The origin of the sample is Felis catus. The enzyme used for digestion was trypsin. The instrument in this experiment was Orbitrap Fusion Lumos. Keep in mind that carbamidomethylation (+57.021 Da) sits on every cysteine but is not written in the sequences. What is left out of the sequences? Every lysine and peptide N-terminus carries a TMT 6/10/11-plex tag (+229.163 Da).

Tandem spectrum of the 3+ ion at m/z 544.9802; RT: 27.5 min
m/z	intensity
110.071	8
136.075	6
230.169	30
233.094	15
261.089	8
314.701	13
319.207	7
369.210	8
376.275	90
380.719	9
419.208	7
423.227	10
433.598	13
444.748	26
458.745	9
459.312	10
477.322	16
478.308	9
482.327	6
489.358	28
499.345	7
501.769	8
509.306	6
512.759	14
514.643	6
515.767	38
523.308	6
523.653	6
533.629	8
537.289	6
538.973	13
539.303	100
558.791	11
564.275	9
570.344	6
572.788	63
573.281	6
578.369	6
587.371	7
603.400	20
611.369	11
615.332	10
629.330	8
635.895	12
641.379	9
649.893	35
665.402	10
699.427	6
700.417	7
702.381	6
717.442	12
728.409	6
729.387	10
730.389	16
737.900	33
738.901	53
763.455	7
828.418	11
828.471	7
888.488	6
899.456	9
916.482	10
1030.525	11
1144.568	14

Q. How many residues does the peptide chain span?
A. 10 residues long.

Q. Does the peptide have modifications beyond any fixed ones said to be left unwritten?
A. No reportable modification.

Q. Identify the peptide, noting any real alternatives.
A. RLECGANNIK (0.99)

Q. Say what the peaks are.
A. y1 376.275 | y2 489.358 | y3 603.400 | y4 717.442 | b3++ 314.701 | b5++ 423.227 | b6 916.482 | b6++ 458.745 | b7 1030.525 | b7++ 515.767 | b8 1144.568 | b8++ 572.788 | b9++ 629.330 | y4-NH3 700.417 | y6-NH3 828.471 | y9-H2O++ 615.332 | b2-NH3 482.327 | b3-NH3 611.369 | b5-NH3 828.418 | b6-NH3 899.456 | b8-NH3++ 564.275 | a6 888.488 | parent-H2O+++ 538.973 | parent-NH3+++ 539.303 | cleaved tag 230.169

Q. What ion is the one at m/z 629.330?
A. The peak at m/z 629.330 is b9++: the first 9 residues (RLECGANNI), charge 2+.